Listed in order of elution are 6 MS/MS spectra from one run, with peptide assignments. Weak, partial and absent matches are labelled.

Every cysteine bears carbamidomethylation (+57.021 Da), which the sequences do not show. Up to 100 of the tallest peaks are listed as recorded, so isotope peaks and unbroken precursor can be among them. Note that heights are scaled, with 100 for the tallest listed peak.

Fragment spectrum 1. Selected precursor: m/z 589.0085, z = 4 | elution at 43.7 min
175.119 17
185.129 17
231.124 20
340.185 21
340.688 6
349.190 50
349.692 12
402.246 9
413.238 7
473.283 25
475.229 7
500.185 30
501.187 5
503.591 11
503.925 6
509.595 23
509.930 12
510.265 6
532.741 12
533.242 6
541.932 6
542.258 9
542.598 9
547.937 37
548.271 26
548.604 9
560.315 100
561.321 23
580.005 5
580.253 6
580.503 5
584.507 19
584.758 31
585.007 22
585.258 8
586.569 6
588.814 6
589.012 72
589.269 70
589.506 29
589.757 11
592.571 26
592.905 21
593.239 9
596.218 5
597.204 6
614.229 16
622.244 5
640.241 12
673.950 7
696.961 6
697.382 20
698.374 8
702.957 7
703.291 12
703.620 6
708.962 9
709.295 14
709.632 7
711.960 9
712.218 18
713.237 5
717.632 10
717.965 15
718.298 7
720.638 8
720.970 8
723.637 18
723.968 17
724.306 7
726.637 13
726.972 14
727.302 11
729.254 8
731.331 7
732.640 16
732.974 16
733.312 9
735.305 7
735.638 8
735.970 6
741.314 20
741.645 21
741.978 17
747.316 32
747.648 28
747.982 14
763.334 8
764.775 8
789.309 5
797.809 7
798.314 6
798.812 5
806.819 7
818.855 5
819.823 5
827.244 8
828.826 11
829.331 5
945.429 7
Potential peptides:
1. IAMENDDGRTEEEKHSAVQR plus a calcium ion in place of two protons (+37.947 Da), site not determined, 90%
Measured neutral mass: 2352.005 Da
Annotation:
175.119 → y1
402.246 → y3
473.283 → y4
560.315 → y5
349.190 → y6++
413.238 → y7++
509.595 → y13+++
547.937 → y14+++
723.637 → y18+++
747.316 → y19+++
185.129 → b2
597.204 → b5
764.775 → b13++
828.826 → b14++
340.185 → y6-H2O++
819.823 → b14-H2O++
584.507 → parent-H2O++++
584.758 → parent-NH3++++
589.012 → parent++++
340.688 → y6-H2O++ isotope
349.692 → y6++ isotope
509.930 → y13+++ isotope
510.265 → y13+++ 2nd isotope
548.271 → y14+++ isotope
548.604 → y14+++ 2nd isotope
561.321 → y5 isotope
585.007 → parent-NH3++++ isotope
585.258 → parent-NH3++++ 2nd isotope
723.968 → y18+++ isotope
724.306 → y18+++ 2nd isotope
747.648 → y19+++ isotope
747.982 → y19+++ 2nd isotope
829.331 → b14++ isotope

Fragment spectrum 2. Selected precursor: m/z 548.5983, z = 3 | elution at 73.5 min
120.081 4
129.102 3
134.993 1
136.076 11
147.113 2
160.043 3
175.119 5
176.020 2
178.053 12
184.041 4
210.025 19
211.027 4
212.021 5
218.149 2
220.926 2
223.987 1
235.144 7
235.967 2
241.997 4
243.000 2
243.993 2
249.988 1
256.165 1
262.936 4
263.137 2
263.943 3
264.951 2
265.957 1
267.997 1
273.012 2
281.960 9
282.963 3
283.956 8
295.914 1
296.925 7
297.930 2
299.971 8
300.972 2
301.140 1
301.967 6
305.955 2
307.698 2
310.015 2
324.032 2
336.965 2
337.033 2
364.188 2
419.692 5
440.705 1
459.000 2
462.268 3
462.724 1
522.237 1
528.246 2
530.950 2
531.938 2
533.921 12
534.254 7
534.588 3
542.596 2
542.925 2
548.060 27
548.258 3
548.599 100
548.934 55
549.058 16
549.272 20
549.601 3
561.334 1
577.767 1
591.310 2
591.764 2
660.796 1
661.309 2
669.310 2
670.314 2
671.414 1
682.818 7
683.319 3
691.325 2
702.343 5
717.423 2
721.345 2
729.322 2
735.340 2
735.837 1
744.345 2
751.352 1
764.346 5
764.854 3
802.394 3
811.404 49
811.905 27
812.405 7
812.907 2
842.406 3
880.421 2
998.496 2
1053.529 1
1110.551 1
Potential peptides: no confident match
Measured neutral mass: 1642.773 Da

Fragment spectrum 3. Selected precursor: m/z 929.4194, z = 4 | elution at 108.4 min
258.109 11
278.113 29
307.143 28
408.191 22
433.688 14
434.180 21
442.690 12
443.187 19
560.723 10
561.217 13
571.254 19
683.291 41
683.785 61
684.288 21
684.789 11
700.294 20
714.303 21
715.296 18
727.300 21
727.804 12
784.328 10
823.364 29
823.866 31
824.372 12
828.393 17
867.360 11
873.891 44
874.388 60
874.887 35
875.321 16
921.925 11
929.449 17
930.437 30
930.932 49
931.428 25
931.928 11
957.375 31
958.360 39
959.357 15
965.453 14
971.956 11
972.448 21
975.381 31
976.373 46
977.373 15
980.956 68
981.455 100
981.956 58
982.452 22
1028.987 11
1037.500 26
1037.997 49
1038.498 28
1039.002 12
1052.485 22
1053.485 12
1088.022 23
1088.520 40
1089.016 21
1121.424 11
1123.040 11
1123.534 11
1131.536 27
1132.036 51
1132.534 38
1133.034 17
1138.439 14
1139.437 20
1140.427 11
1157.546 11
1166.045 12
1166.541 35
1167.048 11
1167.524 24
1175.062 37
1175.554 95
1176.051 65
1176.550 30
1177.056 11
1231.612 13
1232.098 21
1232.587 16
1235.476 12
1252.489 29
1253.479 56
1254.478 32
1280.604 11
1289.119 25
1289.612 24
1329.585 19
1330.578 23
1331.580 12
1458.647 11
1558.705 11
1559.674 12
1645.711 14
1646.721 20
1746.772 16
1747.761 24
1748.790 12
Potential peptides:
1. TPQNSADCTYN(+0.98)LSSTLTLTSTQYNSHKEYTCK, 60%
2. TPQNSADCTYNLSSTLTLTSTQYNSHKEYTCK isolated at M+1, 10%
3. anything else, 30%
Measured neutral mass: 3713.648 Da
Annotation (top candidate):
307.143 → y2
408.191 → y3
571.254 → y4
700.294 → y5
828.393 → y6
965.453 → y7
1052.485 → y8
1166.541 → y9
1329.585 → y10
1558.705 → y12
1645.711 → y13
823.364 → y13++
1746.772 → y14
873.891 → y14++
980.956 → y16++
1037.500 → y17++
1088.022 → y18++
1131.536 → y19++
1175.062 → y20++
1231.612 → y21++
1289.119 → y22++
714.303 → b7
975.381 → b9
1138.439 → b10
1253.479 → b11
921.925 → y15-NH3++
971.956 → y16-H2O++
972.448 → y16-NH3++
1028.987 → y17-NH3++
1123.040 → y19-NH3++
1166.045 → y20-H2O++
1280.604 → y22-NH3++
957.375 → b9-H2O
958.360 → b9-NH3
1121.424 → b10-NH3
1235.476 → b11-H2O
278.113 → YN internal
823.866 → y13++ isotope
824.372 → y13++ 2nd isotope
874.388 → y14++ isotope
874.887 → y14++ 2nd isotope
959.357 → b9-NH3 isotope
981.455 → y16++ isotope
981.956 → y16++ 2nd isotope
982.452 → y16++ 3rd isotope
1037.997 → y17++ isotope
1038.498 → y17++ 2nd isotope
1039.002 → y17++ 3rd isotope
1053.485 → y8 isotope
1088.520 → y18++ isotope
1089.016 → y18++ 2nd isotope
1123.534 → y19-NH3++ isotope
1132.036 → y19++ isotope
1132.534 → y19++ 2nd isotope
1133.034 → y19++ 3rd isotope
1139.437 → b10 isotope
1175.554 → y20++ isotope
1176.051 → y20++ 2nd isotope
1176.550 → y20++ 3rd isotope
1254.478 → b11 isotope
1289.612 → y22++ isotope
1330.578 → y10 isotope
1331.580 → y10 2nd isotope
1646.721 → y13 isotope
1747.761 → y14 isotope

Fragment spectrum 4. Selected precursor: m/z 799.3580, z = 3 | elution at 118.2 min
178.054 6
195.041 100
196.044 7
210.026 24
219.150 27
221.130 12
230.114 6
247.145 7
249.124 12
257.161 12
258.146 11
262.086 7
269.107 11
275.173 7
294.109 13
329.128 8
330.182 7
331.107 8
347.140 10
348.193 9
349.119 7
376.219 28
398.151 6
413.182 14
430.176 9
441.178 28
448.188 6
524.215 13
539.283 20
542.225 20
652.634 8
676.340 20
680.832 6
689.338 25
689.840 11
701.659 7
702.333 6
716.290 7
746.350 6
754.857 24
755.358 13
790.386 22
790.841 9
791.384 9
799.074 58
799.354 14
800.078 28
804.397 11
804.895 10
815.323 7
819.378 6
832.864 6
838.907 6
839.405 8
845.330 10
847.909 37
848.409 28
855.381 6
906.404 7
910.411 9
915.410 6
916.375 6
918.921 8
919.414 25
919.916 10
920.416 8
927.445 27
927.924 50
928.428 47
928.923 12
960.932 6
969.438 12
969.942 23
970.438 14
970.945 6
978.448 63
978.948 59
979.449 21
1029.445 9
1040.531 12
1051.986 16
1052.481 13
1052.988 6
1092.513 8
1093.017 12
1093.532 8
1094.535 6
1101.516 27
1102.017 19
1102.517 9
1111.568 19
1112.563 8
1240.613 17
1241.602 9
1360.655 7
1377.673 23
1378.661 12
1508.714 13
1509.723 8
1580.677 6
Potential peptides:
1. GDVFTCSVMHEALHNHYTQK with a sodium ion in place of a proton (+21.982 Da); the site is not settled, 90%
Measured neutral mass: 2395.052 Da
Annotation:
275.173 → y2
376.219 → y3
539.283 → y4
676.340 → y5
790.386 → y6
927.445 → y7
1040.531 → y8
1111.568 → y9
1240.613 → y10
1377.673 → y11
689.338 → y11++
1508.714 → y12
754.857 → y12++
804.397 → y13++
847.909 → y14++
927.924 → y15++
978.448 → y16++
1051.986 → y17++
701.659 → y17+++
1101.516 → y18++
195.041 → b2
294.109 → b3
441.178 → b4
542.225 → b5
257.161 → y2-H2O
258.146 → y2-NH3
910.411 → y7-NH3
1360.655 → y11-NH3
680.832 → y11-NH3++
746.350 → y12-NH3++
838.907 → y14-H2O++
839.405 → y14-NH3++
918.921 → y15-H2O++
919.414 → y15-NH3++
969.438 → y16-H2O++
969.942 → y16-NH3++
1092.513 → y18-H2O++
1093.017 → y18-NH3++
524.215 → b5-H2O
413.182 → a4
799.354 → parent+++
219.150 → VF-CO internal
221.130 → FT-CO internal
230.114 → TQ internal
247.145 → VF internal
249.124 → FT internal
262.086 → TC internal
269.107 → MH internal
329.128 → CSV-H2O internal
330.182 → VFT-H2O internal
331.107 → TCS-H2O internal
347.140 → CSV internal
348.193 → VFT internal
349.119 → TCS internal
398.151 → MHE internal
448.188 → TCSV internal
196.044 → b2 isotope
689.840 → y11++ isotope
755.358 → y12++ isotope
791.384 → y6 isotope
804.895 → y13++ isotope
848.409 → y14++ isotope
919.916 → y15-NH3++ isotope
920.416 → y15-NH3++ 2nd isotope
928.428 → y15++ isotope
928.923 → y15++ 2nd isotope
970.438 → y16-NH3++ isotope
970.945 → y16-NH3++ 2nd isotope
978.948 → y16++ isotope
979.449 → y16++ 2nd isotope
1052.481 → y17++ isotope
1052.988 → y17++ 2nd isotope
1102.017 → y18++ isotope
1102.517 → y18++ 2nd isotope
1112.563 → y9 isotope
1509.723 → y12 isotope

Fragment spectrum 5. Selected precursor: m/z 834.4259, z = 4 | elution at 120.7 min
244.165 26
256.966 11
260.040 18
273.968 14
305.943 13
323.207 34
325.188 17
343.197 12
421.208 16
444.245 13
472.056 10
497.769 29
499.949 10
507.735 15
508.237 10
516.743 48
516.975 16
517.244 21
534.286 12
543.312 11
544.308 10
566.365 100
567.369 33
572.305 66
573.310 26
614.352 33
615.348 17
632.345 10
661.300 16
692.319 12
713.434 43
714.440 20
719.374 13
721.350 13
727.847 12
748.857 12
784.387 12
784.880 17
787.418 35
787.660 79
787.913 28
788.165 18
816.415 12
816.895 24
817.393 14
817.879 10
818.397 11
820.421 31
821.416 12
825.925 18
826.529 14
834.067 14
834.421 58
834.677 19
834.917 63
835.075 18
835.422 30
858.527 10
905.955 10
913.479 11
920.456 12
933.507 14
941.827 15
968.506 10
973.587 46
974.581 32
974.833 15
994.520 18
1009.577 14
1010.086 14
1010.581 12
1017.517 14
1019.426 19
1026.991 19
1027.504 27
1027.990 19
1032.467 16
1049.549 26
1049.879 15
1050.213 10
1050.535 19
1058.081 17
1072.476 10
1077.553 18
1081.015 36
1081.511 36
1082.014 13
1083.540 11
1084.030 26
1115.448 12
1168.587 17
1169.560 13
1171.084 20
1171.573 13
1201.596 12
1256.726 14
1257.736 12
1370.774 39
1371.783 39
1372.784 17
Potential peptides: unknown
Measured neutral mass: 3333.674 Da

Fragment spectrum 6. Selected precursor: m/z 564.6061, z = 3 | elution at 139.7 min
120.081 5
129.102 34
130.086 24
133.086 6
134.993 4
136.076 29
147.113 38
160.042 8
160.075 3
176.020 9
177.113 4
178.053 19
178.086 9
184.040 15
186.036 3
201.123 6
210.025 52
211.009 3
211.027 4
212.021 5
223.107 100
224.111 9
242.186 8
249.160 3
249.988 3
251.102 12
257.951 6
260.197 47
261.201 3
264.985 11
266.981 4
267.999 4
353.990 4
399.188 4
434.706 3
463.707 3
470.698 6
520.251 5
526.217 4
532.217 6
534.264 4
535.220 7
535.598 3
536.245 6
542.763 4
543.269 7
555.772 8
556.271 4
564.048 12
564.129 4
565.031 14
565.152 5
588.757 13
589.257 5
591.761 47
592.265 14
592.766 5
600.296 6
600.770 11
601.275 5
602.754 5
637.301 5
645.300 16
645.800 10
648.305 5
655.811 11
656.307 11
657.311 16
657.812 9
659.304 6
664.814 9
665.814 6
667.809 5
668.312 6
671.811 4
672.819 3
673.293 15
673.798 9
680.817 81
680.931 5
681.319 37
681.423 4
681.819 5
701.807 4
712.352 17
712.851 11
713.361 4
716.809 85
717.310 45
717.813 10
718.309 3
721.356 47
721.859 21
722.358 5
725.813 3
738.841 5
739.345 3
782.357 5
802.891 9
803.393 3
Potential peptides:
1. SYLENPAFMLLDLK and a calcium ion in place of two protons (+37.947 Da), position not fixed by the fragments, 90%
Measured neutral mass: 1690.796 Da
Annotation:
147.113 → y1
260.197 → y2
543.269 → y9++
600.296 → y10++
664.814 → y11++
721.356 → y12++
802.891 → y13++
535.598 → y13+++
251.102 → b2
129.102 → y1-H2O
130.086 → y1-NH3
242.186 → y2-H2O
534.264 → y9-H2O++
655.811 → y11-H2O++
712.352 → y12-H2O++
223.107 → a2
120.081 → imm. F
136.076 → imm. Y
224.111 → a2 isotope
261.201 → y2 isotope
656.307 → y11-H2O++ isotope
712.851 → y12-H2O++ isotope
721.859 → y12++ isotope
722.358 → y12++ 2nd isotope
803.393 → y13++ isotope

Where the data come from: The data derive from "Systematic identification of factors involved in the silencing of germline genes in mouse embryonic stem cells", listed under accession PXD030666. Taxon: Mus musculus. Experimental condition: material: embryonic stem cells; genotype: Usp7 knockout; treatment: anti-USP7 immunoprecipitation; extract: USP7 immunoprecipitate. Proteolytic enzyme: trypsin. Mass spectrometer: Q Exactive Plus.